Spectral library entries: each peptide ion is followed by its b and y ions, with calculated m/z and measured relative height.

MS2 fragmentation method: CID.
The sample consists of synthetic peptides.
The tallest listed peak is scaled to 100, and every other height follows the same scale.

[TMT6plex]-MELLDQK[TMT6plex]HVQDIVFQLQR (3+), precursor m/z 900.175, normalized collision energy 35
303.18 1 = y2
361.21 6 = b1
416.26 3 = y3
490.25 20 = b2
544.32 6 = y4
573.82 1 = y9 2+
603.34 16 = b3
623.35 4 = y10 2+
658.89 18 = b7 2+
691.39 16 = y5
716.42 12 = b4
727.42 36 = b8 2+
776.95 34 = b9 2+
790.46 16 = y6
831.45 100 = b5
840.98 26 = b10 2+
870.51 13 = y12 2+
903.54 23 = y7
934.54 74 = y13 2+
955.03 10 = b12 2+
959.51 9 = b6
992.05 7 = y14 2+
1004.57 25 = b13 2+
1018.57 14 = y8
1048.59 19 = y15 2+
1078.10 15 = b14 2+
1105.14 17 = y16 2+
1142.13 16 = b15 2+
1146.63 33 = y9
1169.66 15 = y17 2+
1198.67 5 = b16 2+
1245.69 19 = y10
1262.70 25 = b17 2+
1316.76 4 = b7
1382.75 15 = y11
1453.82 2 = b8
1552.89 1 = b9

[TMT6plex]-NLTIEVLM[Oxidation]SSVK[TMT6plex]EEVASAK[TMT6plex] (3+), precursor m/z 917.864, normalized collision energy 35
376.28 20 = y1
447.31 10 = y2
457.30 10 = b2
534.34 20 = y3
558.34 10 = b3
605.38 30 = y4
660.40 10 = y8 2+
704.45 20 = y5
753.45 40 = y10 2+
796.97 20 = y11 2+
800.47 20 = b5
895.53 100 = b12 2+
899.54 40 = b6
927.03 10 = y13 2+
960.05 20 = b13 2+
962.54 10 = y7
976.56 10 = y14 2+
1012.62 10 = b7
1024.57 20 = b14 2+
1041.08 20 = y15 2+
1074.11 30 = b15 2+
1097.62 10 = y16 2+
1109.62 30 = b16 2+
1148.15 20 = y17 2+

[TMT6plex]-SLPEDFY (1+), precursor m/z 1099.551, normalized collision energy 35
317.20 2 = b1
430.29 19 = b2
656.38 9 = b4
670.27 6 = y5
771.41 100 = b5
783.36 6 = y6
918.48 21 = b6

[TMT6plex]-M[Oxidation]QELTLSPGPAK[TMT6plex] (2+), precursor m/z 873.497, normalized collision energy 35
376.28 46 = y1
377.21 6 = b1
447.31 1 = y2
505.26 3 = b2
544.37 10 = y3
556.85 3 = y9 2+
601.39 22 = y4
621.37 2 = y10 2+
634.31 7 = b3
685.40 16 = y11 2+
698.44 100 = y5
747.39 11 = b4
785.47 59 = y6
848.44 12 = b5
898.56 15 = y7
961.52 23 = b6
999.60 14 = y8
1048.55 48 = b7
1112.69 12 = y9
1145.61 27 = b8
1202.63 5 = b9
1241.73 4 = y10
1369.79 13 = y11
1370.72 31 = b11

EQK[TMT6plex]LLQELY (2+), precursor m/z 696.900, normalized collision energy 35
258.11 4 = b2
295.17 5 = y2
421.27 2 = b5 2+
424.21 3 = y3
485.30 10 = b6 2+
549.82 23 = b7 2+
552.27 9 = y4
568.35 2 = y7 2+
606.36 100 = b8 2+
615.37 24 = b3
632.38 2 = y8 2+
665.35 14 = y5
728.45 9 = b4
778.43 3 = y6
841.53 15 = b5
969.59 13 = b6
1098.64 5 = b7
1135.69 2 = y7

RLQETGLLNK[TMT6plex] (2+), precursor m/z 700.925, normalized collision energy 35
270.19 4 = b2
314.67 3 = b5 2+
376.28 82 = y1
387.26 1 = y5 2+
398.25 7 = b3
399.73 6 = b7 2+
437.78 3 = y6 2+
456.27 4 = b8 2+
490.32 54 = y2
502.30 3 = y7 2+
513.29 7 = b9 2+
527.29 53 = b4
566.33 9 = y8 2+
603.40 37 = y3
622.87 32 = y9 2+
628.34 21 = b5
685.36 69 = b6
716.49 15 = y4
773.51 35 = y5
798.45 16 = b7
874.56 74 = y6
911.53 28 = b8
1003.60 9 = y7
1025.57 40 = b9
1131.66 12 = y8
1244.74 100 = y9

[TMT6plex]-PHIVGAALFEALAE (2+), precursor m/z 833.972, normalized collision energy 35
438.27 7 = b7 2+
494.81 8 = b8 2+
532.26 1 = y5
568.34 5 = b9 2+
577.37 2 = b3
632.87 32 = b10 2+
668.38 100 = b11 2+
676.43 3 = b4
724.93 31 = b12 2+
760.45 19 = b13 2+
804.49 2 = b6
875.53 4 = b7
988.61 9 = b8
1135.68 3 = b9
1264.73 2 = b10
1335.76 1 = b11

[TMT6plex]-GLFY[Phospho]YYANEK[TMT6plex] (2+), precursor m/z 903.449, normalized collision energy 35
287.19 6 = b1
376.28 46 = y1
400.28 29 = b2
505.32 14 = y2
508.77 1 = y6 2+
547.34 27 = b3
619.36 24 = y3
690.40 33 = y4
760.36 1 = y9 2+
790.37 27 = b4
853.46 100 = y5
953.44 24 = b5
1016.53 26 = y6
1116.50 24 = b6
1187.54 24 = b7
1259.55 17 = y7
1301.58 14 = b8
1406.62 32 = y8
1430.62 49 = b9
1519.71 9 = y9

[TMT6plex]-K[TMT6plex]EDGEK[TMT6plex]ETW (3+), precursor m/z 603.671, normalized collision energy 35
294.22 2 = b1 2+
358.74 10 = b2 2+
416.25 100 = b3 2+
444.76 3 = b4 2+
509.28 10 = b5 2+
587.43 2 = b1
687.91 2 = b6 2+
716.47 3 = b2
752.43 4 = b7 2+
792.45 7 = y4
802.96 3 = b8 2+
831.50 4 = b3
978.51 28 = y6
1017.56 1 = b5
1093.54 3 = y7
1222.58 1 = y8

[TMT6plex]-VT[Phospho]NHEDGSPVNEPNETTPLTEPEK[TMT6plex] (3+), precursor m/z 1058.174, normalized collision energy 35
376.28 14 = y1
445.70 2 = b5 2+
473.28 10 = y6 2+
503.22 1 = b6 2+
505.32 3 = y2
510.25 4 = b2
521.80 4 = y7 2+
572.33 3 = y8 2+
575.24 2 = b8 2+
602.37 60 = y3
624.30 4 = b3
673.30 6 = b10 2+
687.37 2 = y10 2+
730.32 12 = b11 2+
731.41 17 = y4
744.39 3 = y11 2+
761.35 6 = b4
792.92 40 = y12 2+
794.85 30 = b12 2+
832.46 26 = y5
843.37 5 = b13 2+
857.44 6 = y13 2+
890.40 8 = b5
900.39 6 = b14 2+
914.46 8 = y14 2+
945.55 8 = y6
964.00 2 = y15 2+
964.91 31 = b15 2+
1005.42 31 = b6
1012.52 45 = y16 2+
1015.44 14 = b16 2+
1042.60 100 = y7
1062.45 2 = b7
1065.96 2 = b17 2+
1084.55 8 = y18 2+
1114.49 7 = b18 2+
1142.06 3 = y19 2+
1143.65 25 = y8
1149.48 5 = b8
1171.03 10 = b19 2+
1206.58 1 = y20 2+
1221.55 2 = b20 2+
1244.69 16 = y9
1246.53 5 = b9
1275.11 4 = y21 2+
1286.08 18 = b21 2+
1332.14 11 = y22 2+
1334.60 2 = b22 2+
1345.60 13 = b10
1373.74 7 = y10
1399.12 2 = b23 2+
1422.64 2 = y23 2+
1459.64 7 = b11
1487.78 3 = y11
1584.83 19 = y12
1588.68 22 = b12
1713.87 2 = y13
1827.92 2 = y14

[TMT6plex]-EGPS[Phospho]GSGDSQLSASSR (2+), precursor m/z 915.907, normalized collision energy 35
349.18 3 = y3
359.21 20 = b1
416.23 16 = b2
418.22 1 = y8 2+
420.22 4 = y4
475.73 2 = y9 2+
504.24 3 = y10 2+
507.25 9 = y5
513.29 3 = b3
547.76 2 = y11 2+
620.34 8 = y6
659.77 4 = y13 2+
680.29 8 = b4
708.29 5 = y14 2+
736.80 4 = y15 2+
737.31 5 = b5
748.39 7 = y7
824.34 8 = b6
835.43 100 = y8
881.36 12 = b7
950.45 5 = y9
996.39 33 = b8
1007.48 10 = y10
1083.42 2 = b9
1094.51 6 = y11
1151.53 65 = y12
1211.48 2 = b10
1318.53 7 = y13
1324.56 7 = b11
1411.59 1 = b12
1415.58 2 = y14
1472.60 9 = y15
1482.63 2 = b13
1656.70 4 = b15

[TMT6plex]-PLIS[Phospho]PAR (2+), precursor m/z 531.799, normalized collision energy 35
175.12 6 = y1
255.61 6 = y4 2+
343.21 6 = y3
440.31 76 = b2
510.21 100 = y4
553.39 14 = b3
623.29 54 = y5
720.39 8 = b4
736.38 3 = y6
888.48 2 = b6

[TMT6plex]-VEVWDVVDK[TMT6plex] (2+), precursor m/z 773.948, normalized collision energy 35
329.24 14 = b1
345.22 1 = y4 2+
376.28 100 = y1
402.74 1 = y5 2+
458.28 48 = b2
491.30 16 = y2
557.35 35 = b3
590.37 21 = y3
609.83 2 = y8 2+
689.44 70 = y4
743.43 21 = b4
804.47 21 = y5
858.46 84 = b5
957.52 23 = b6
990.55 40 = y6
1056.59 15 = b7
1089.61 20 = y7
1171.62 68 = b8
1218.66 18 = y8